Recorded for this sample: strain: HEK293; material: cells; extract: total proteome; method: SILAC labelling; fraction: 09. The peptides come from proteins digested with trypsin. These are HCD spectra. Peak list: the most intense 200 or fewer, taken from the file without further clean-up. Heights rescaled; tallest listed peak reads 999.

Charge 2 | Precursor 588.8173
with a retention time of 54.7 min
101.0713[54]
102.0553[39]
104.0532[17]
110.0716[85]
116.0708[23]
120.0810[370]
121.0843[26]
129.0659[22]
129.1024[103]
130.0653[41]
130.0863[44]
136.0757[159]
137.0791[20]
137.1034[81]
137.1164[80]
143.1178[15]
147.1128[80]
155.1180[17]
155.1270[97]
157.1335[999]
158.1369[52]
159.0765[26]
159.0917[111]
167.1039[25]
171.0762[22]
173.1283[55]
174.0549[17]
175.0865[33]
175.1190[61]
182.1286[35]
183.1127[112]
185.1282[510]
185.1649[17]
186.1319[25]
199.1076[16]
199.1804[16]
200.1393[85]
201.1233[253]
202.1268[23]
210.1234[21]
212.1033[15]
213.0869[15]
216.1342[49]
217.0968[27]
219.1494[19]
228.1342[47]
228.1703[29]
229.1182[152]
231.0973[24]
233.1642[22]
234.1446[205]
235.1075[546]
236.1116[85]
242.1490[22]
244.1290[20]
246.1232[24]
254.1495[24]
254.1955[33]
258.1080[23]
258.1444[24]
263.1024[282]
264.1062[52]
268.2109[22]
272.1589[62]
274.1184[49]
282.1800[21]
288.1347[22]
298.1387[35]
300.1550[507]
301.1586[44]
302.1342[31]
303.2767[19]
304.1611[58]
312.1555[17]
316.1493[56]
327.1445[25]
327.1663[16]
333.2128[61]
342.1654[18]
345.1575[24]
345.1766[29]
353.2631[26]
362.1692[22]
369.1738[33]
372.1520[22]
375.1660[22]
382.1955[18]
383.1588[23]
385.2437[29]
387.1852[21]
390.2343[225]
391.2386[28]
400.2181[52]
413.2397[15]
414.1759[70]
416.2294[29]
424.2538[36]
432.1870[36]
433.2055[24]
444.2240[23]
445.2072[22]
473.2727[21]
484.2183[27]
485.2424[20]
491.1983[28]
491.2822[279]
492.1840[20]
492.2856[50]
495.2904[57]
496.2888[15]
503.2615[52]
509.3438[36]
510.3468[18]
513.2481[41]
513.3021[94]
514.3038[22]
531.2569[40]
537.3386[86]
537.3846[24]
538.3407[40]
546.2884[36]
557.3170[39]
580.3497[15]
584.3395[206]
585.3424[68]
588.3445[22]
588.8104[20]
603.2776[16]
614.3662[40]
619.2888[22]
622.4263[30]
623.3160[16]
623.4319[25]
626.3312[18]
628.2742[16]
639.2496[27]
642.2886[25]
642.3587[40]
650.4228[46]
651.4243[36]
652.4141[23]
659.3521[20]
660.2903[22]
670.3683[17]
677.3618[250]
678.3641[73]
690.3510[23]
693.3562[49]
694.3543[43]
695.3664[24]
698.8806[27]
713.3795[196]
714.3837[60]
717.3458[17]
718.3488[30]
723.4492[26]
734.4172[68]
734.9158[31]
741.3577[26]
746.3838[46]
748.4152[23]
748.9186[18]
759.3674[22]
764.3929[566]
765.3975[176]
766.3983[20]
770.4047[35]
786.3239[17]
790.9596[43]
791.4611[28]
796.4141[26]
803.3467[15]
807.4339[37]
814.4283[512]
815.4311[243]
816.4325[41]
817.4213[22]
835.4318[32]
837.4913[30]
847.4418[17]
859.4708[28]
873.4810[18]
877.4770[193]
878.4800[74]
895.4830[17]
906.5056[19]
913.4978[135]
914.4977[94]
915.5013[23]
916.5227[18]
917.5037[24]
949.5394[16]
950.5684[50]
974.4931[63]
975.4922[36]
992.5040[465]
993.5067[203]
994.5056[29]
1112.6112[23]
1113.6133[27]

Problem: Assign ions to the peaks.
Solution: 129.1024: y1-H2O | 130.0863: y1-NH3 | 147.1128: y1 | 157.1335: a2 | 158.1369: a2 M+1 | 159.0765: TG internal | 159.0917: imm(W) | 173.1283: LS-CO internal | 183.1127: LS-H2O internal | 185.1282: b2 | 186.1319: b2 M+1 | 201.1233: LS internal | 202.1268: LS internal M+1 | 216.1342: y2-H2O | 229.1182: LD internal | 234.1446: y2 | 244.1290: GVS internal | 246.1232: SW-CO internal | 258.1444: TGV internal | 272.1589: a3 | 274.1184: SW internal | 288.1347: WT internal | 298.1387: DLS-H2O internal | 300.1550: b3 | 301.1586: b3 M+1 | 316.1493: DLS internal | 327.1445: WTG-H2O internal | 333.2128: y3 | 345.1575: WTG internal | 345.1766: TGVS internal | 375.1660: SWT internal | 385.2437: a4 | 390.2343: y4 | 391.2386: y4 M+1 | 413.2397: b4 | 432.1870: SWTG internal | 444.2240: WTGV internal | 473.2727: y5-H2O | 491.2822: y5 | 492.2856: y5 M+1 | 659.3521: y6-H2O | 677.3618: y6 | 678.3641: y6 M+1 | 746.3838: y7-H2O | 764.3929: y7 | 765.3975: y7 M+1 | 766.3983: y7 M+2 | 859.4708: y8-H2O | 877.4770: y8 | 878.4800: y8 M+1 | 974.4931: y9-H2O | 975.4922: y9-H2O M+1 | 992.5040: y9 | 993.5067: y9 M+1 | 994.5056: y9 M+2

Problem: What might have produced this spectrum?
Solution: ALDLSWTGVSK
Certainty: almost certain, 99%

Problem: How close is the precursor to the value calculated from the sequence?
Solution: Error +1.2 ppm vs. calculated m/z 588.8166.